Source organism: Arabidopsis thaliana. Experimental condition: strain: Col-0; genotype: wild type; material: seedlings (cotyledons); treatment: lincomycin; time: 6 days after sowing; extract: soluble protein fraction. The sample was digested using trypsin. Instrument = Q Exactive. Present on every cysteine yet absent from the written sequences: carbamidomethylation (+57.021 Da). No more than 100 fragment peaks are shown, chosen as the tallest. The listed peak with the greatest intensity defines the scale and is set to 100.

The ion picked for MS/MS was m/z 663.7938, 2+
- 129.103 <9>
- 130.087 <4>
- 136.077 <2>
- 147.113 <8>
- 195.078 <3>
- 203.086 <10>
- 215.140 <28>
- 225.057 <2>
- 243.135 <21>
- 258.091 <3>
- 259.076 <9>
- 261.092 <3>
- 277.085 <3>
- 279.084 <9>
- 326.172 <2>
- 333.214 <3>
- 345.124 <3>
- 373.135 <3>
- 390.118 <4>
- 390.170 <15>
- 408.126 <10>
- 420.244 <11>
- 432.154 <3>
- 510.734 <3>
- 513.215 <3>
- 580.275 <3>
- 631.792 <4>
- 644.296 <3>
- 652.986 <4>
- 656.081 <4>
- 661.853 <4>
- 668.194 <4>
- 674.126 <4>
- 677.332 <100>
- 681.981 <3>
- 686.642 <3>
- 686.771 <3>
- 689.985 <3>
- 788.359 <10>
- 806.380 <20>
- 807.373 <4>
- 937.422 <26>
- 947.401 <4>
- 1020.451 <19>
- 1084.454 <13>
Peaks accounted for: {"y1": 147.113, "y3": 333.214, "y4": 420.244, "y5": 580.275, "y6": 677.332, "y7": 806.380, "y8": 937.422, "y9": 1084.454, "b2": 243.135, "b3": 390.170, "y1-H2O": 129.103, "y1-NH3": 130.087, "y7-H2O": 788.359, "y9-CH4SO": 1020.451, "b3-CH4SO": 326.172, "a2": 215.140, "parent-CH4SO^2+": 631.792, "internal PC": 258.091, "internal EM(ox)-H2O": 259.076, "internal ME": 261.092, "internal EM(ox)": 277.085, "internal M(ox)M": 279.084, "internal PCS": 345.124, "internal EM(ox)M-H2O": 390.118, "internal EM(ox)M": 408.126, "internal PCSS": 432.154}
What it could be:
1. LEM(ox)MEPCSSVK | 0.99
Monoisotopic mass: 1325.5665 Da
Bond coverage: 8 of 10
Stretches of unproven order: L1-E2, S9-V10